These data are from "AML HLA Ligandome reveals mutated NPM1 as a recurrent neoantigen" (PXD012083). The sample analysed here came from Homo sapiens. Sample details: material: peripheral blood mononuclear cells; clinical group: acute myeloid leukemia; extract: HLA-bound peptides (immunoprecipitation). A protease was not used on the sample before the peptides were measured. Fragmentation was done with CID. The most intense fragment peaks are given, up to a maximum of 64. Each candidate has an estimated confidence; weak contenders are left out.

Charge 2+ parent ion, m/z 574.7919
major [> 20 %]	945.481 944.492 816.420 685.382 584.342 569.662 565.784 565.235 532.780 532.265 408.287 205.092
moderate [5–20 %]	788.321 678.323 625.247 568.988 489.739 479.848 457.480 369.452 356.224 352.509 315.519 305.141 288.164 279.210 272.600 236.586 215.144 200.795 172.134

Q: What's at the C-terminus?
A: It is tryptophan (W).

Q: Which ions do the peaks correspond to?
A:
ion	m/z
y1	205.092
b3	356.224
y4	565.235
precursor-18^2+	565.784
b5	584.342
y5	678.323
b6	685.382
b7	816.420
b8	944.492

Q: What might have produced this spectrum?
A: KVQDITMQW
Confidence: 0.99

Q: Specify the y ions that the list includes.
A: y1, y4 and y5.